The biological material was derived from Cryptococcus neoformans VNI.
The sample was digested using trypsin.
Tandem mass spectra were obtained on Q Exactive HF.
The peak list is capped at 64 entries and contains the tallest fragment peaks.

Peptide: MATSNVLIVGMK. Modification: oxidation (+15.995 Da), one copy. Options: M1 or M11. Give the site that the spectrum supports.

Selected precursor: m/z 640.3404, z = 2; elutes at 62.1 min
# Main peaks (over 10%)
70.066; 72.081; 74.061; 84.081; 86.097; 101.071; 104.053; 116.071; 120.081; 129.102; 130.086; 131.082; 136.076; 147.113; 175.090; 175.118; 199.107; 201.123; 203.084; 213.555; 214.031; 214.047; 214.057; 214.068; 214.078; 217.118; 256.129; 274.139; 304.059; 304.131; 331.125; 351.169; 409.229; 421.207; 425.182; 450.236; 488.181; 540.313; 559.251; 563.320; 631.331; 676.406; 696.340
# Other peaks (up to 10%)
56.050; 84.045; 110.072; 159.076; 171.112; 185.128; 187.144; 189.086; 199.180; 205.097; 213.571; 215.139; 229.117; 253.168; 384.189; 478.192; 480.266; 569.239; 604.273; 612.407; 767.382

The site turns out to be M11: MATSNVLIVGM[Oxidation]K. The ion evidence from b2 at 203.084, y3 at 351.169 and y4 at 450.236 matches a modified M11 and not a modification on M1.

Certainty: 0.99
Assigned peaks: 147.113 is y1 +K; 351.169 is y3 +GM[Oxidation]; 450.236 is y4 +V; 563.320 is y5 +I; 676.406 is y6 +L; 203.084 is b2 +MA; 304.131 is b3 +T; 604.273 is b6 +SNV; 129.102 is y1-H2O; 130.086 is y1-NH3; 612.407 is y6-CH4SO; 480.266 is y9-NH3²⁺; 488.181 is b5-NH3; 175.090 is a2; 631.331 is p-H2O²⁺; 189.086 is int(TS); 72.081 is V immonium; 74.061 is T immonium; 84.081 is K-NH3 immonium; 86.097 is L/I immonium; 104.053 is M immonium